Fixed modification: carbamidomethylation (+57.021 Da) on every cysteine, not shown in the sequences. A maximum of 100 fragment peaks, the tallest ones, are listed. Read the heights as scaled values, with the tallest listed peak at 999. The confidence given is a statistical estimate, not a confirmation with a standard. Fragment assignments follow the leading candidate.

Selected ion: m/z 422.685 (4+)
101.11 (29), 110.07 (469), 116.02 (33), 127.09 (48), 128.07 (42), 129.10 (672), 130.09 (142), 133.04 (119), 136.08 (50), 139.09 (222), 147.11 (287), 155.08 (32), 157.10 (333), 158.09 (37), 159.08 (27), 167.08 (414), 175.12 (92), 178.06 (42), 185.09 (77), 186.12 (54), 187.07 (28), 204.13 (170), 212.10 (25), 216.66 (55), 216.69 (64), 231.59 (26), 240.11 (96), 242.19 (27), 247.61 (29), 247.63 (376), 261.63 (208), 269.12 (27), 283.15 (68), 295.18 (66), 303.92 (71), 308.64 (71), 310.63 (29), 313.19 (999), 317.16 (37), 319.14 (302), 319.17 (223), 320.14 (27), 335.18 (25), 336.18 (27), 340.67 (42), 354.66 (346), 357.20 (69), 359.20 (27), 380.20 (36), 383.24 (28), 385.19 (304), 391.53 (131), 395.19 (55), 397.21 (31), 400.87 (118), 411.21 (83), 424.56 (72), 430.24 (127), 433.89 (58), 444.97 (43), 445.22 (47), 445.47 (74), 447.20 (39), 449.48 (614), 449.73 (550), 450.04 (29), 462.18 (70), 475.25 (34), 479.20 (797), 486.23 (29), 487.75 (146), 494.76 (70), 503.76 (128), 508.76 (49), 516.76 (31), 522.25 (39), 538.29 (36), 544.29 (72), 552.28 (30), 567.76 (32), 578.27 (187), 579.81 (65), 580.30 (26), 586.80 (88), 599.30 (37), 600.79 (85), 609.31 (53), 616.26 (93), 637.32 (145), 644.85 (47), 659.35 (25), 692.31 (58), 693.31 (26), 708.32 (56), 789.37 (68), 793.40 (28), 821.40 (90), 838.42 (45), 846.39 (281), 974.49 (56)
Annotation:
110.07	imm H
133.04	a1
136.08	imm Y
158.09	y1-NH3
175.12	y1
231.59	y4-NH3++
240.11	y4++
308.64	y5++
462.18	y4-NH3
479.20	y4
486.23	y9++
567.76	y10++
616.26	y5
Peptide candidates:
1. CQAGHYGNAIHGSCR: 90%
Modifications: only the fixed ones; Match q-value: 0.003; Taxon: Mus musculus; Precursor neutral mass: 1686.711 Da

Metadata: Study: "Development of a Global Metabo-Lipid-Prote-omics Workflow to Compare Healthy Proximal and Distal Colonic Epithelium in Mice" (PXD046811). The sample was sourced from Mus musculus. The sample: genotype: wild type; health: healthy. Enzymatic digestion was performed using trypsin. The instrument in this experiment was Q Exactive HF-X; ions were fragmented by HCD.